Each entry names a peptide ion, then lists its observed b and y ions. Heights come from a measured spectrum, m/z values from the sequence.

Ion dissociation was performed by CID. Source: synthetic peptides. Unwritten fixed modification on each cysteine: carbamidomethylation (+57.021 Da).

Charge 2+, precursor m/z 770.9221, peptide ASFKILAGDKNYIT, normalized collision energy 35
434.240 3 b4
547.324 12 b5
554.306 2 y10^2
573.319 5 b11^2
618.353 3 y11^2
638.351 6 y5
654.851 35 b12^2
660.408 31 b6
691.888 16 y12^2
711.393 100 b13^2
731.445 28 b7
735.404 3 y13^2
753.378 15 y6
788.466 4 b8
810.399 13 y7
881.436 12 y8
903.493 18 b9
994.520 12 y9
1031.588 5 b10
1107.604 7 y10
1145.631 3 b11
1308.695 4 b12

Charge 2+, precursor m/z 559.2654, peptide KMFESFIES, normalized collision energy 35
235.092 13 y2
260.143 2 b2
348.177 8 y3
385.681 4 b6^2
407.211 6 b3
442.223 39 b7^2
495.245 11 y4
506.744 100 b8^2
536.254 26 b4
582.277 9 y5
623.286 10 b5
711.320 4 y6
770.354 23 b6
858.388 8 y7
883.438 71 b7
989.428 1 y8
1012.481 40 b8

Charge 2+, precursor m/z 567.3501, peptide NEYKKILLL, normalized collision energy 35
244.093 46 b2
245.186 43 y2
358.270 5 y3
388.719 8 b6^2
407.156 43 b3
445.261 11 b7^2
445.807 65 y7^2
471.354 5 y4
501.803 81 b8^2
510.329 38 y8^2
599.449 30 y5
663.346 11 b5
727.544 43 y6
776.430 24 b6
889.514 59 b7
890.607 100 y7
1002.598 5 b8

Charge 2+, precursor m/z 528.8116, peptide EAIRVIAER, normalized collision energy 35
175.119 62 y1
201.087 12 b2
244.645 2 y4^2
304.162 5 y2
314.171 3 b3
341.716 4 b6^2
372.230 5 y6^2
375.199 19 y3
377.235 3 b7^2
428.772 8 y7^2
441.756 3 b8^2
464.290 68 y8^2
470.272 17 b4
488.283 32 y4
569.341 7 b5
587.351 29 y5
682.425 17 b6
743.452 2 y6
753.462 18 b7
856.536 9 y7
882.504 100 b8

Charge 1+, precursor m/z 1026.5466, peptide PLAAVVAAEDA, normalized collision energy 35
353.218 7 b4
452.287 24 b5
551.355 44 b6
575.267 5 y6
622.392 38 b7
674.336 2 y7
693.429 49 b8
745.373 2 y8
816.410 1 y9
822.472 88 b9
937.499 100 b10

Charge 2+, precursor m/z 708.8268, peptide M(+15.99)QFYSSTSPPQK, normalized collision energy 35
276.101 16 b2
372.224 5 y3
423.170 39 b3
469.277 100 y4
556.309 20 y5
586.233 17 b4
657.357 10 y6
673.265 9 b5
744.389 21 y7
760.297 2 b6
831.421 52 y8
861.345 4 b7
948.377 25 b8
994.484 68 y9
1045.430 1 b9
1141.552 52 y10
1142.482 9 b10
1269.611 1 y11
1270.541 6 b11

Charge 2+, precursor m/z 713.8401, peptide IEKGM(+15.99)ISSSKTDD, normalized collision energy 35
243.134 3 b2
249.072 1 y2
326.643 2 y6^2
350.119 4 y3
428.250 3 b4
478.214 6 y4
539.284 8 b10^2
565.246 10 y5
575.286 9 b5
589.808 26 b11^2
592.777 100 y11^2
647.321 86 b12^2
652.278 21 y6
657.298 27 y12^2
688.370 26 b6
739.310 28 y7
775.402 10 b7
852.395 12 y8
949.466 6 b9
999.430 7 y9
1056.451 20 y10
1077.561 20 b10
1184.546 6 y11

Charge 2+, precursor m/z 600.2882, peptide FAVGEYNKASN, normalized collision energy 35
219.113 24 b2
220.093 15 y2
291.130 3 y3
318.181 13 b3
348.669 1 y6^2
375.203 5 b4
413.190 5 y7^2
419.225 11 y4
441.701 4 y8^2
455.227 5 b8^2
490.745 7 b9^2
491.235 100 y9^2
504.245 24 b5
526.754 13 y10^2
533.268 44 y5
534.261 53 b10^2
667.309 11 b6
696.331 61 y6
781.352 7 b7
825.374 27 y7
882.395 96 y8
909.446 12 b8
980.484 39 b9
981.464 45 y9
1052.501 4 y10
1067.516 49 b10

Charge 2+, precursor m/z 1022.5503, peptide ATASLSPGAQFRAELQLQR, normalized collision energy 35
531.277 2 b6
544.320 2 y4
594.312 1 b12^2
628.330 4 b7
629.831 2 b13^2
644.860 1 y10^2
657.404 14 y5
680.378 4 y11^2
685.352 2 b8
708.889 8 y12^2
756.389 2 b9
757.415 8 y13^2
786.447 4 y6
800.931 6 y14^2
814.923 2 b16^2
857.484 13 y7
884.447 3 b10
900.989 7 y16^2
935.495 8 b18^2
936.508 7 y17^2
987.032 10 y18^2
1013.585 100 y8
1031.516 1 b11
1160.653 1 y9
1187.617 3 b12
1258.654 2 b13
1288.712 2 y10
1359.749 3 y11
1387.696 16 b14
1416.771 3 y12
1500.781 2 b15
1513.823 2 y13
1600.855 2 y14
1628.839 5 b16
1713.939 2 y15
1741.923 4 b17
1869.982 11 b18

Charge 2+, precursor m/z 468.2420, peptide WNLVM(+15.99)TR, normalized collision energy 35
175.119 9 y1
276.167 14 y2
301.130 55 b2
318.181 3 y5^2
414.214 30 b3
423.202 30 y3
513.282 7 b4
522.270 60 y4
635.354 100 y5
660.317 11 b5
749.397 18 y6
761.365 2 b6

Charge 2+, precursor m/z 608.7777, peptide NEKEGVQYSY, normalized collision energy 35
182.081 9 y1
244.093 19 b2
269.113 55 y2
372.188 7 b3
393.193 5 b7^2
432.177 39 y3
474.725 31 b8^2
487.235 5 y8^2
501.230 37 b4
518.241 100 b9^2
551.756 7 y9^2
558.252 8 b5
560.235 58 y4
657.320 67 b6
659.304 7 y5
716.325 8 y6
785.379 76 b7
845.368 22 y7
948.442 79 b8
973.463 59 y8
1035.474 24 b9

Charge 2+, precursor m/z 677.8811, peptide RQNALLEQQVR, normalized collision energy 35
274.187 4 y2
285.167 4 b2
330.177 2 y5^2
348.711 2 b6^2
386.719 2 y6^2
399.210 7 b3
402.246 4 y3
413.233 4 b7^2
443.261 1 y7^2
470.247 9 b4
477.262 3 b8^2
478.780 2 y8^2
530.305 83 y4
541.291 8 b9^2
583.331 31 b5
590.825 7 b10^2
659.347 15 y5
696.415 44 b6
772.431 15 y6
825.458 100 b7
885.515 14 y7
953.516 21 b8
956.552 15 y8
1070.595 24 y9
1081.575 22 b9
1180.643 32 b10
1198.654 36 y10